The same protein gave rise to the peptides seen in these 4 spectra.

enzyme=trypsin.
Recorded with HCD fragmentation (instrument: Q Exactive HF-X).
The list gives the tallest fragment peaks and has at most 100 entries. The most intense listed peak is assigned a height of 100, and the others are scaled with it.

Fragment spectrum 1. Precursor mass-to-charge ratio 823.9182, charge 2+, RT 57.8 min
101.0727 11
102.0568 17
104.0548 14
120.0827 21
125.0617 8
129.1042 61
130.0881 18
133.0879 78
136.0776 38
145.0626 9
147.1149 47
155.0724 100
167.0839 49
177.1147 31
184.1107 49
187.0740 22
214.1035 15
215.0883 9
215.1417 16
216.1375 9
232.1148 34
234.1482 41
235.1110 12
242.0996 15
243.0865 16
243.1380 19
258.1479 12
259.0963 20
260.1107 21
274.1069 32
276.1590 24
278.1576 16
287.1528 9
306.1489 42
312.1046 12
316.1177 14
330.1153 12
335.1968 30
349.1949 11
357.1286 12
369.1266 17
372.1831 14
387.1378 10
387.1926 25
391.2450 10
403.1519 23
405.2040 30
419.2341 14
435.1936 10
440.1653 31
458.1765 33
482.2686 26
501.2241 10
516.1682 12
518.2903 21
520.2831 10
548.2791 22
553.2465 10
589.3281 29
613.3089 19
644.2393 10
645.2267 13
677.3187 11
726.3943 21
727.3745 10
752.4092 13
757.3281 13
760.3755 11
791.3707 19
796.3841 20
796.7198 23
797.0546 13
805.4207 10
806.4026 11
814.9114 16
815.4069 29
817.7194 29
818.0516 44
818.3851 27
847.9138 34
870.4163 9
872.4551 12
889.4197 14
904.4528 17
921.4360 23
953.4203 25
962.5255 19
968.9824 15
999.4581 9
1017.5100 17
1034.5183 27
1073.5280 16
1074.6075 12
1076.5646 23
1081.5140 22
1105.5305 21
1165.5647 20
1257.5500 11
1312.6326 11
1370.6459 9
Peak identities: 101.07 -> immonium Q, 104.05 -> immonium M, 120.08 -> immonium F, 129.10 -> y1-H2O, 130.09 -> y1-NH3, 147.11 -> y1, 215.09 -> a2, 216.14 -> y2-H2O, 234.15 -> y2, 335.20 -> y3, 357.13 -> b3, 440.17 -> b4-H2O, 458.18 -> b4, 482.27 -> y4, 553.25 -> b5-H2O, 613.31 -> y5, 726.39 -> y6, 814.91 -> prec-H2O++, 815.41 -> prec-NH3++, 921.44 -> b8, 962.53 -> y8, 1034.52 -> b9, 1076.56 -> y9, 1165.56 -> b10, 1312.63 -> b11
Leading candidate: (pyro)-QMNTLNHVLMFTSK
Confidence: 99%

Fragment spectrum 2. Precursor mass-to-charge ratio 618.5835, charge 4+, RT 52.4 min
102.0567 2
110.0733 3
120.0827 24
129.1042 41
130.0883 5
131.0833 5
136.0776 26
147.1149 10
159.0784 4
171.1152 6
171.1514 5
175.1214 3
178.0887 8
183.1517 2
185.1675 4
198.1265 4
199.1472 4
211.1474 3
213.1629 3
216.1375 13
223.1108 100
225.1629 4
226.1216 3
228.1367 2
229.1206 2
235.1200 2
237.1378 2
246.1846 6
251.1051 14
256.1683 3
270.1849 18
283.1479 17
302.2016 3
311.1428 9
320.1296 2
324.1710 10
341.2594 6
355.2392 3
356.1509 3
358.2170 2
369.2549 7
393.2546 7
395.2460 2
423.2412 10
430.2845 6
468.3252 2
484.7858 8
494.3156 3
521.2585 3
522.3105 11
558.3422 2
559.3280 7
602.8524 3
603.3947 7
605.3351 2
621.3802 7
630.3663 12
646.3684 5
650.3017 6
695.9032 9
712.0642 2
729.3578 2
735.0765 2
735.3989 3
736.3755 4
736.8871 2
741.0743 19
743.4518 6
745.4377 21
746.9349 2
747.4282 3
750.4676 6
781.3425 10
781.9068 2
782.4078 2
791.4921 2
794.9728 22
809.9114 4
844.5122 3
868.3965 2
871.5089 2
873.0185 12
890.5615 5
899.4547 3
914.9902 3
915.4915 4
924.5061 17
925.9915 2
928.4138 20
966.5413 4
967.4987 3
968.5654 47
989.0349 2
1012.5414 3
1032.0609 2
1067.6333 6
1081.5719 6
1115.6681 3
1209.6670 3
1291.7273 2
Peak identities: 102.06 -> immonium E, 120.08 -> immonium F, 129.10 -> y1-H2O, 130.09 -> y1-NH3, 136.08 -> immonium Y, 147.11 -> y1, 223.11 -> a2, 246.18 -> y2, 251.11 -> b2, 302.20 -> y5++, 320.13 -> b3-H2O, 356.15 -> PEE internal, 358.22 -> FPI internal, 393.25 -> y3, 603.39 -> y5, 605.34 -> y10++, 712.06 -> y19+++, 741.07 -> y20+++, 746.93 -> y13++, 750.47 -> y6, 924.51 -> y16++, 966.54 -> y8, 1081.57 -> y9, 1209.67 -> y10
Leading candidate: SYSASKPEELGIKDTDFPIFVK
Confidence: 99%

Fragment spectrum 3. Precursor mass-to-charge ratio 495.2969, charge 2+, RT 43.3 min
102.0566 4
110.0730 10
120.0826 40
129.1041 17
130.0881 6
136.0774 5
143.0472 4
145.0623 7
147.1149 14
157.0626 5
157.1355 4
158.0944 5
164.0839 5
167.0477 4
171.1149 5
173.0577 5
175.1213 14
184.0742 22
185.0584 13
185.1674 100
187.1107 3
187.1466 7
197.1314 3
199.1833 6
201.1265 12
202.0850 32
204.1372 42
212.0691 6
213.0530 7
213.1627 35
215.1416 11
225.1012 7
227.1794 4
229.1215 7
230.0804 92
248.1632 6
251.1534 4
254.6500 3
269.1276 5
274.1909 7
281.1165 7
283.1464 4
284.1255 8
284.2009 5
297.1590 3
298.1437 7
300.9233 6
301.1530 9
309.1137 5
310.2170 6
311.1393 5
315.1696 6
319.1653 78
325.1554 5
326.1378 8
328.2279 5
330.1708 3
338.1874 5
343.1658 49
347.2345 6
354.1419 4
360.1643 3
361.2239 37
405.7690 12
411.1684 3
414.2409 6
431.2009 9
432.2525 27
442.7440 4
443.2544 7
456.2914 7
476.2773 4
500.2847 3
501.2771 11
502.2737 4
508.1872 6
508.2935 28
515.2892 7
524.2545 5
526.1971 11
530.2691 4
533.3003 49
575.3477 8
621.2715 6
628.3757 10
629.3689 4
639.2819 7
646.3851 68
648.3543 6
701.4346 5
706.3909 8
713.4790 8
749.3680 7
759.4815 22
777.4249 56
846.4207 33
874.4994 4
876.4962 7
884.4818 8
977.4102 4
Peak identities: 102.06 -> immonium E, 129.10 -> y1-H2O, 130.09 -> y1-NH3, 147.11 -> y1, 185.17 -> a2, 213.16 -> b2, 248.16 -> y2, 284.20 -> b3, 347.23 -> y3, 476.28 -> y4, 575.35 -> y5, 706.39 -> y6, 777.42 -> y7, 876.50 -> y8
Leading candidate: LVAMVEVTK
Confidence: 99%

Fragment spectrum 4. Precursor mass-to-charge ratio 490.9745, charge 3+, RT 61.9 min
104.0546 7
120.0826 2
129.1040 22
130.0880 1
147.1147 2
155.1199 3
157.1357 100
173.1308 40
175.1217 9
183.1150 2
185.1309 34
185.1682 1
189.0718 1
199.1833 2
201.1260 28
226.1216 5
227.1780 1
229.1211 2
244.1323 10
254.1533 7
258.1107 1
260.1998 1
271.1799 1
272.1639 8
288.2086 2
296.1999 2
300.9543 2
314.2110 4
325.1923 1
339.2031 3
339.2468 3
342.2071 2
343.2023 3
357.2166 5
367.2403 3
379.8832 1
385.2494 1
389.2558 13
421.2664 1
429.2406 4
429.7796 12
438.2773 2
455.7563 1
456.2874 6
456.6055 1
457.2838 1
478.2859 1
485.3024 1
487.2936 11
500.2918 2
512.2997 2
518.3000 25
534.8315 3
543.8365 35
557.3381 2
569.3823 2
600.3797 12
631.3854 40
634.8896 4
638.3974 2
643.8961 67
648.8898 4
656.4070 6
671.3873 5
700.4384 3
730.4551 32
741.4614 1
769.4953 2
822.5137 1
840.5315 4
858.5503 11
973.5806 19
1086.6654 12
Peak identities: 157.14 -> a2, 173.13 -> LS-CO internal, 175.12 -> y1, 183.12 -> LS-H2O internal, 185.13 -> b2, 199.18 -> IL-CO internal, 201.13 -> LS internal, 227.18 -> IL internal, 229.12 -> LD internal, 244.13 -> DK internal, 254.15 -> b3-H2O, 271.18 -> y2-NH3, 272.16 -> b3, 288.21 -> y2, 296.20 -> LSI-H2O internal, 314.21 -> LSI internal, 342.21 -> ILD internal, 343.20 -> DKV internal, 357.22 -> y6-NH3++, 367.24 -> b4-H2O, 385.25 -> b4, 389.26 -> y3, 421.27 -> y7-NH3++, 429.24 -> SILD internal, 429.78 -> y7++, 456.29 -> LDKV internal, 478.29 -> y8-H2O++, 485.30 -> prec-NH3+++, 487.29 -> y8++, 500.29 -> y4-H2O, 518.30 -> y4, 534.83 -> y9-H2O++, 543.84 -> y9++, 600.38 -> y10++, 631.39 -> y5, 634.89 -> y11-H2O++, 643.90 -> y11++, 700.44 -> y12++, 730.46 -> y6, 741.46 -> b7, 822.51 -> b8-H2O, 840.53 -> b8, 858.55 -> y7, 973.58 -> y8, 1086.67 -> y9
Leading candidate: ALSILDKVIETIR
Confidence: 99%

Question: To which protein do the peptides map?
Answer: DNA topoisomerase 4 subunit A (parC, A0AAW8RC34, Carnobacterium divergens).

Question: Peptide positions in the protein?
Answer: ALSILDKVIETIR (384-396), SYSASKPEELGIKDTDFPIFVK (522-543), QMNTLNHVLMFTSK (544-557), LVAMVEVTK (754-762).

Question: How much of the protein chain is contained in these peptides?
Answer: Residue count: 58 covered of 822 total (7%).